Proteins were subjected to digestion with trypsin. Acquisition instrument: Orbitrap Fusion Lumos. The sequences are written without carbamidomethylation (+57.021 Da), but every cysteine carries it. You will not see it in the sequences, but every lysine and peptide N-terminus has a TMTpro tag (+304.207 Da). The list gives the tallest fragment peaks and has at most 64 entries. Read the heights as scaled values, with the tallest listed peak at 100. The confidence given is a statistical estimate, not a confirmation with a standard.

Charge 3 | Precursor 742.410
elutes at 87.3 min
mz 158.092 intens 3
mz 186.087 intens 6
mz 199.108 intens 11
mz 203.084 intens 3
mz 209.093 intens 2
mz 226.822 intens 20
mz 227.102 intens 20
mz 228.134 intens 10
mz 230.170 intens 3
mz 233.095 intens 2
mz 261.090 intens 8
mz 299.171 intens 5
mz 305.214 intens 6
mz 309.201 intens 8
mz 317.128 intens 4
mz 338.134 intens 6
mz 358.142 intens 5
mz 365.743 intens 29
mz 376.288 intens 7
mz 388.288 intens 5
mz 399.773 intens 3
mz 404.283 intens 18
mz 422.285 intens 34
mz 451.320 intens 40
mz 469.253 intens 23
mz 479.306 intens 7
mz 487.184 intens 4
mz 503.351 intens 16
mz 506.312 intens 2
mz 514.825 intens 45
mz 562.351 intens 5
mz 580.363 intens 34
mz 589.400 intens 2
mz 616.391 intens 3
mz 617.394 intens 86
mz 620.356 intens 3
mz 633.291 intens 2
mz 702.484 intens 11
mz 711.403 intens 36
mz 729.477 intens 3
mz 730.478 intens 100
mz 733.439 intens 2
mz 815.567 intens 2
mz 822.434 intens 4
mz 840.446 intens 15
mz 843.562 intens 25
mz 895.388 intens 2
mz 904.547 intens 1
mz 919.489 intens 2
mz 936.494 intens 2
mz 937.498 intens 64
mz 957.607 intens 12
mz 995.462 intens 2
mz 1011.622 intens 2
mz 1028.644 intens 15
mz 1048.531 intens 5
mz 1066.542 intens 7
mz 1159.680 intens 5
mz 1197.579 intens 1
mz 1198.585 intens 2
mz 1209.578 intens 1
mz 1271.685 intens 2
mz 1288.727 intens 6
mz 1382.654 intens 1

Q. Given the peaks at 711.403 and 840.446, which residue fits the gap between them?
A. The match is glutamate (E): gap 129.043, residue mass 129.043.

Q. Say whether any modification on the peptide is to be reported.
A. No.

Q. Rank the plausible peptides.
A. VVNIINAMEPEMEK
Reliability: 0.99

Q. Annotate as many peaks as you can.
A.
ion	m/z
int NA-CO	158.092
int NA	186.087
int EP-CO	199.108
int AM	203.084
int EP-H2O	209.093
int EP	227.102
int NI	228.134
int ME-CO	233.095
int ME	261.090
int INA	299.171
intact tag	305.214
int NAM	317.128
int MEP	358.142
a1	376.288
b1	404.283
y1	451.320
y5(2+)	469.253
int MEPE	487.184
b2	503.351
y2-H2O	562.351
y2	580.363
a3	589.400
b3	617.394
a4	702.484
y3	711.403
b4	730.478
a5	815.567
y4-H2O	822.434
y4	840.446
b5	843.562
y5-H2O	919.489
y5	937.498
b6	957.607
b7-NH3	1011.622
b7	1028.644
y6-H2O	1048.531
y6	1066.542
b8	1159.680
y7	1197.579
y7 13C	1198.585
b9	1288.727
y9	1382.654

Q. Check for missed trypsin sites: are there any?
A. None were missed.

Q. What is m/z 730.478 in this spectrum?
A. The peak at m/z 730.478 is the ion b4, which here means the first 4 residues (VVNI), charge 1+.